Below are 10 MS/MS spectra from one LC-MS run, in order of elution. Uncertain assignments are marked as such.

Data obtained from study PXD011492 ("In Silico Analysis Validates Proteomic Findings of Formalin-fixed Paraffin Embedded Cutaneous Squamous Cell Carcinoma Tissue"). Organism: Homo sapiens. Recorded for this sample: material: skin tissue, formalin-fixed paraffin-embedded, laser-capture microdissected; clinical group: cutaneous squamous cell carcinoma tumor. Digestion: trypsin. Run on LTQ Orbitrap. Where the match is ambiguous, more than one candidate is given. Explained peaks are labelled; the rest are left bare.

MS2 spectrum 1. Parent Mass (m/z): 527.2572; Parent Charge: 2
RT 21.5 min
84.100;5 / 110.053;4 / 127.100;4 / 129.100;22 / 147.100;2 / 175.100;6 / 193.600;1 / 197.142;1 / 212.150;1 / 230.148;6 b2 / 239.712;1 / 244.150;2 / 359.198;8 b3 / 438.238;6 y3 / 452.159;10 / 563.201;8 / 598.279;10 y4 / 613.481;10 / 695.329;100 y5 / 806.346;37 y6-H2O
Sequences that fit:
1) TKEPC[Carbamidomethyl]H[Carbamidomethyl]PK (confidence 0.55)
Neutral mass: 1052.500 Da

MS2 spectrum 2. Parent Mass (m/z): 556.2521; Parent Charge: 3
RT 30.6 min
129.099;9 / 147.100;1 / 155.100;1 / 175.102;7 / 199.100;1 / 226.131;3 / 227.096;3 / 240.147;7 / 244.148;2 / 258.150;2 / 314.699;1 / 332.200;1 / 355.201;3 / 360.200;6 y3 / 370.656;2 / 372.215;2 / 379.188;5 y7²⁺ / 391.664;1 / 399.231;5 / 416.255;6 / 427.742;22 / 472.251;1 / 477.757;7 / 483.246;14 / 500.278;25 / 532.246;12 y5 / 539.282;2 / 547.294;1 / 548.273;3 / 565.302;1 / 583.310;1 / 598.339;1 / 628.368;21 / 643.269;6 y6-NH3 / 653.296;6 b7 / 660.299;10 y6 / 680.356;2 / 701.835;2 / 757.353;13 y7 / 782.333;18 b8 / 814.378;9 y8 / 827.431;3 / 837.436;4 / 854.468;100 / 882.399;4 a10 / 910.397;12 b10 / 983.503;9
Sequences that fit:
1) GPRGDP[Oxidation]GEAGPQGDQGR (confidence 0.35)
Neutral mass: 1665.734 Da

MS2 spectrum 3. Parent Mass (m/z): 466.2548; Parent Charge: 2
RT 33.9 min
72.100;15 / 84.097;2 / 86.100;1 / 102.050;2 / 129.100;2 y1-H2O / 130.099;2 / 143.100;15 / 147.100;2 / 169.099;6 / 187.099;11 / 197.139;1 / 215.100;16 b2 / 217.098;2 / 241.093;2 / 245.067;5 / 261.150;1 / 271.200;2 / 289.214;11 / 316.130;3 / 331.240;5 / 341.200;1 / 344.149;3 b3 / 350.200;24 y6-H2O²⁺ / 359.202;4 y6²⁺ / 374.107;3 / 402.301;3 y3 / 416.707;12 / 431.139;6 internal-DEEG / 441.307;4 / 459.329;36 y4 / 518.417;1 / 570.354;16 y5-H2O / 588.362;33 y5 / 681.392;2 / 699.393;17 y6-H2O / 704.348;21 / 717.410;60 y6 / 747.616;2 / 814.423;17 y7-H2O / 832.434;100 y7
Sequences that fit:
1) VDEEGLK[Methyl]K (confidence 0.85)
Protein: Protein S100-A2 (S100A2, P29034)
Residues: 51-58
Organism: Homo sapiens
Neutral mass: 930.495 Da

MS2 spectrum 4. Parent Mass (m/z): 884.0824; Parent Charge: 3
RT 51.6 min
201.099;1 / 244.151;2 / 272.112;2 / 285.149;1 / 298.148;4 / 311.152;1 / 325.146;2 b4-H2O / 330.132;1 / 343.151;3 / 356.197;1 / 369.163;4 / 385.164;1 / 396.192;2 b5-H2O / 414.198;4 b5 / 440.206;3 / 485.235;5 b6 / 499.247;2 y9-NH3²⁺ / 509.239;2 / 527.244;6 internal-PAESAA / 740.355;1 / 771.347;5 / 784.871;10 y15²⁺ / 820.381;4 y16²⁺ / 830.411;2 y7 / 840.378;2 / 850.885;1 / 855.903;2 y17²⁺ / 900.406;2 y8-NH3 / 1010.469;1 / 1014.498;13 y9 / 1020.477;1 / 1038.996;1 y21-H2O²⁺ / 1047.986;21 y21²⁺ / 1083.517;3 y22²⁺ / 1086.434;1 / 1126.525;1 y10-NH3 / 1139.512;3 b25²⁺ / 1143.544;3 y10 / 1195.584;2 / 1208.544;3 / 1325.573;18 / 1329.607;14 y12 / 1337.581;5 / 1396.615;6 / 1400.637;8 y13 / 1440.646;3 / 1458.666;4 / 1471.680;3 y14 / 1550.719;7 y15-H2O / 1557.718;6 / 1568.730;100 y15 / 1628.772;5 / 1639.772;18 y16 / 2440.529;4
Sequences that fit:
1) AAEAAAAPAESAAPAAGEEPSK[Methyl]EEGEPK (confidence 0.25)
Neutral mass: 2649.225 Da

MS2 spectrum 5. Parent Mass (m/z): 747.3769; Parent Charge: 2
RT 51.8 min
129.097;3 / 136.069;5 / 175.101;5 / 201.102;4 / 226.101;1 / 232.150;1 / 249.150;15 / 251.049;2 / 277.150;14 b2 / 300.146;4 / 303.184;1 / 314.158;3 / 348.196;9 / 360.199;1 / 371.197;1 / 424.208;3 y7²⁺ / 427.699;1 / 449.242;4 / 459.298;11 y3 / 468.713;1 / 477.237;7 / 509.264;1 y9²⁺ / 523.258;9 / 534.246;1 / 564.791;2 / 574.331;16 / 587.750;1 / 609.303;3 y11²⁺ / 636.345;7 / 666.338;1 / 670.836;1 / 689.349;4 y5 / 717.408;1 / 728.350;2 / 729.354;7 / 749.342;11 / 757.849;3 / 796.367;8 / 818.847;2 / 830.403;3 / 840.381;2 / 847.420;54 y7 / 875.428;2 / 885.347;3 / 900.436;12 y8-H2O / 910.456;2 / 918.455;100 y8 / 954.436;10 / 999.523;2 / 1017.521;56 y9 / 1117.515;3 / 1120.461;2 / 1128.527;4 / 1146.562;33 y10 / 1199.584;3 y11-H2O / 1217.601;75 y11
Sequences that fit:
1) YLAEVATGDDKK[Formyl]R (confidence 0.50)
2) YLAEVATGDDK[Formyl]KR (confidence 0.40)
Too few site-determining ions to place the modification firmly.
Protein: 14-3-3 protein sigma (SFN, P31947)
Residues: 130-142
Organism: Homo sapiens
Neutral mass: 1492.739 Da

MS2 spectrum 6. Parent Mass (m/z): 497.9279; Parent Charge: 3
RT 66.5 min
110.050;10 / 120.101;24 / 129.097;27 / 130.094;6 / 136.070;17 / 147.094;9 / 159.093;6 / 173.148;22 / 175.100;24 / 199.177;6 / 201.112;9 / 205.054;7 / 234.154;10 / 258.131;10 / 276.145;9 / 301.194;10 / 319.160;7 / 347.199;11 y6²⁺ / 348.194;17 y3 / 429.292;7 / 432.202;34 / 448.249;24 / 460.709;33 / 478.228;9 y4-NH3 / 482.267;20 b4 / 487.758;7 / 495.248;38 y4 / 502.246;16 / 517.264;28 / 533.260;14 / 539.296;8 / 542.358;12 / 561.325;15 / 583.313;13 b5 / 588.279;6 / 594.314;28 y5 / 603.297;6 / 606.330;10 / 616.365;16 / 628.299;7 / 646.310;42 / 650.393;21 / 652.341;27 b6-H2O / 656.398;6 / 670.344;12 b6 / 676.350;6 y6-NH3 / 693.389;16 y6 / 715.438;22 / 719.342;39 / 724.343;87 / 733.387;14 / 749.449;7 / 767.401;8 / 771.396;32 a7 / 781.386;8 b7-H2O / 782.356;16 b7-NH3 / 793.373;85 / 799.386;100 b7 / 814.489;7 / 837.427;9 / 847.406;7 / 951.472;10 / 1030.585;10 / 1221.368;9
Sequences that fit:
1) PRLDTSEVVFNSK (confidence 0.99)
Protein: Galectin-7 (LGALS7, P47929)
Residues: 53-65
Organism: Homo sapiens
Neutral mass: 1490.762 Da
Termini: one end was not made by the enzyme

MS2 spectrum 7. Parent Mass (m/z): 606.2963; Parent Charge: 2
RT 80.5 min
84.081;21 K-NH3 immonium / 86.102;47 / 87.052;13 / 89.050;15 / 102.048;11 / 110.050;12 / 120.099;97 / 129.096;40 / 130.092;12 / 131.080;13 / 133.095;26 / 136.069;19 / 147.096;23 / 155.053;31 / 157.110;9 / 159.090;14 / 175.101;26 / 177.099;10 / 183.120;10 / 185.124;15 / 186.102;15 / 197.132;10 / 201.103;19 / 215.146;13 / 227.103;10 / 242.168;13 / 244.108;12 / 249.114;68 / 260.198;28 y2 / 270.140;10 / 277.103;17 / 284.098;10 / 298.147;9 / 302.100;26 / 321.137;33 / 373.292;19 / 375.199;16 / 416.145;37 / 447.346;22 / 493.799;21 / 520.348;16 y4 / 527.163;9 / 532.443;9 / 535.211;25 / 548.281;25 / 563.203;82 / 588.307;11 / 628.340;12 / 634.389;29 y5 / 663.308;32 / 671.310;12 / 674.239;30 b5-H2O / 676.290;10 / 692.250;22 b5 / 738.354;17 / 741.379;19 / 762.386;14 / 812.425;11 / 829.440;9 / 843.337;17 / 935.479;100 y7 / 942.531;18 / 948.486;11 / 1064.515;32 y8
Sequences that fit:
1) FEDE[Carbamidomethyl]NFILK (confidence 0.40)
2) FED[Carbamidomethyl]ENFILK (confidence 0.25)
Too few site-determining ions to place the modification firmly.
Neutral mass: 1210.578 Da

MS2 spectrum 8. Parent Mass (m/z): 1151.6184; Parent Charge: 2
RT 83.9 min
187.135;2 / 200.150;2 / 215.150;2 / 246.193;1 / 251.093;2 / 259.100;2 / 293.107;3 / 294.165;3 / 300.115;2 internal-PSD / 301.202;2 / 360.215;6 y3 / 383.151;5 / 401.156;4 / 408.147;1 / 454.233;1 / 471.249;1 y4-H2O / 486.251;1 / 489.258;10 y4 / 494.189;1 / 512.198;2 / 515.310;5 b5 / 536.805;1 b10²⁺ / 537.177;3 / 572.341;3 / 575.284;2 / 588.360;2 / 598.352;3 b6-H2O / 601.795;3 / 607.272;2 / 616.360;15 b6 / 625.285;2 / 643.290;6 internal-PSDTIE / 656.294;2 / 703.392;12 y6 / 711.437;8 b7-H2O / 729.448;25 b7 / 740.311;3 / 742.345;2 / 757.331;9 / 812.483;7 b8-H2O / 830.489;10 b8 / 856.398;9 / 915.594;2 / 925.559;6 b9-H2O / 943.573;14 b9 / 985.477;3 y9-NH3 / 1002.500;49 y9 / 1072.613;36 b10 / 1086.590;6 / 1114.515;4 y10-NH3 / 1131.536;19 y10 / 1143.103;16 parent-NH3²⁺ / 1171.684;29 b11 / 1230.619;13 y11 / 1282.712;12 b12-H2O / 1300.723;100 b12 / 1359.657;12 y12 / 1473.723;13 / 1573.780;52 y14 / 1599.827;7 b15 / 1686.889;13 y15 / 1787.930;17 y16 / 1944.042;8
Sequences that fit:
1) TLTGK[Methyl]TITLEVEPSDTIENVK (confidence 0.85)
Neutral mass: 2301.222 Da

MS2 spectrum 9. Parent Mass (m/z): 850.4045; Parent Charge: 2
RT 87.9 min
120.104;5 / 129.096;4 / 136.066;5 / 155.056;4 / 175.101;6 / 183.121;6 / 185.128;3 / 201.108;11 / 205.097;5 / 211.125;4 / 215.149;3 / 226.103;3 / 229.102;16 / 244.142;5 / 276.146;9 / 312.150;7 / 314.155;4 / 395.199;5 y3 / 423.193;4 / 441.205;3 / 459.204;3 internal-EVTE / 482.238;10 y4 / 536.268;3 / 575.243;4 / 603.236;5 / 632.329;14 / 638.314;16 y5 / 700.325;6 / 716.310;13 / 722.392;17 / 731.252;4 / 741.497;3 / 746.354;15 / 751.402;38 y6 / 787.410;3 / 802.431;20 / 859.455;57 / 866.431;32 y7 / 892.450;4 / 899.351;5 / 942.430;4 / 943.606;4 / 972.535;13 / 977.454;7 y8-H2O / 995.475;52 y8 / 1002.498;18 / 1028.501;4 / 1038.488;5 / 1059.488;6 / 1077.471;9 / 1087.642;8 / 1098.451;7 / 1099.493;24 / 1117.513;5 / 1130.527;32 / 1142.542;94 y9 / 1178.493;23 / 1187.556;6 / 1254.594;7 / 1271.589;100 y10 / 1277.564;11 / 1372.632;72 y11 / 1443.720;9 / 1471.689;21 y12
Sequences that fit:
1) VEVTEFEDIK[Formyl]SGYR (confidence 0.90)
Neutral mass: 1698.794 Da

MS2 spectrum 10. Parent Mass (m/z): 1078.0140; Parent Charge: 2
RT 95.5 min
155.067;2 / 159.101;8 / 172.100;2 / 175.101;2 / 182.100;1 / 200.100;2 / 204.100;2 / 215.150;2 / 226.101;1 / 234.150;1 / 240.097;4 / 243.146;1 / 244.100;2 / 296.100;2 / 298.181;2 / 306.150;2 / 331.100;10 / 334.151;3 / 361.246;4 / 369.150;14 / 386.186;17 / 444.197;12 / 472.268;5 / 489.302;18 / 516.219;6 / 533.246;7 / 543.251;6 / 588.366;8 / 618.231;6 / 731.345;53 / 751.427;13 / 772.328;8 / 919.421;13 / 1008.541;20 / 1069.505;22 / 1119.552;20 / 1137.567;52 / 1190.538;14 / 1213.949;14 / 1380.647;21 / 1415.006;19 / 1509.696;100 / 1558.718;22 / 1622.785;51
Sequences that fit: no confident match
Neutral mass: 2154.013 Da